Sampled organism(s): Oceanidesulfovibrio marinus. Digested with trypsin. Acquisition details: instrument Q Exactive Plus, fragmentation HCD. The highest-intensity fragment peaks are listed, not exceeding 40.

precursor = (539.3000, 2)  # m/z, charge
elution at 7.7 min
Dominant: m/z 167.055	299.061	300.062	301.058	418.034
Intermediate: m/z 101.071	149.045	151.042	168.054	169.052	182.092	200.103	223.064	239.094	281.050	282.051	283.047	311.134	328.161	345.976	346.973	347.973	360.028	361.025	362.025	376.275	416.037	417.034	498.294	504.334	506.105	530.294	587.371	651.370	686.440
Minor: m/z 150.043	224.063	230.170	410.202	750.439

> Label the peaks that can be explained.
311.134 b3-NH3, 504.334 y2, 376.275 y1, 587.371 y3-CH4SO, 651.370 y3, 530.294 prec-H2O++, 200.103 b2, 182.092 b2-H2O, 101.071 a1, 686.440 y4-CH4SO, 328.161 b3, 750.439 y4, 410.202 b4-NH3, 230.170 tag ion

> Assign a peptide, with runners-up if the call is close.
QAQVM[Oxidation]QK[TMT6plex], probability 99%

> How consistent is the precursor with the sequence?
The expected m/z is 539.2998, making the error +0.3 ppm.